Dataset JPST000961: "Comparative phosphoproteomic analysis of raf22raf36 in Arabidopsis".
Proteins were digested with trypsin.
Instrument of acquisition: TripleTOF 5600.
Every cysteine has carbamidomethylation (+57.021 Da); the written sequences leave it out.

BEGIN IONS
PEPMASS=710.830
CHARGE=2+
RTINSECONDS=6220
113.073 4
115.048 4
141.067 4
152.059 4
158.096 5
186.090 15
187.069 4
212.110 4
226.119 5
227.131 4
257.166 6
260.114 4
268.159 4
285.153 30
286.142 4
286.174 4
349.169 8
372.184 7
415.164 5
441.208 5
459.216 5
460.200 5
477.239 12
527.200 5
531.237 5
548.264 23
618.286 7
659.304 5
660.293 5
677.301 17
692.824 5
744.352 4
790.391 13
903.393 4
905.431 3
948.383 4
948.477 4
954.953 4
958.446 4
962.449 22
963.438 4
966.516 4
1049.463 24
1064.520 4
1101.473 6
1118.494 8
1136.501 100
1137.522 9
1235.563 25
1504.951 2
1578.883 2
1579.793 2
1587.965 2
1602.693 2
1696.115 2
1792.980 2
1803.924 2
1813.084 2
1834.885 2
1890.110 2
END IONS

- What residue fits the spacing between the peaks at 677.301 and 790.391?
  The gap equals 113.090 and corresponds to leucine or isoleucine (L/I), which has a residue mass of 113.084.

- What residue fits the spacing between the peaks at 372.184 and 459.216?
  The residue mass of serine (S) is 87.032, which matches the gap of 87.032.

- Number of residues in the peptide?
  14 residues long.

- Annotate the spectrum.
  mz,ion
1136.501,y11
285.153,b3
1235.563,y12
1049.463,y10
548.264,y5
962.449,y9
677.301,y6
186.090,b2
790.391,y7
349.169,y3
1118.494,y11-H2O
372.184,b4
618.286,y12^2
441.208,b5-H2O
459.216,b5
531.237,y5-NH3
659.304,y6-H2O
660.293,y6-NH3
460.200,y4-NH3
744.352,b8
905.431,y8

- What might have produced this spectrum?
  NAVSSGDLEAQDSK [confident]

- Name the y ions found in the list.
  y3, y5, y6, y7, y8, y9, y10, y11 and y12.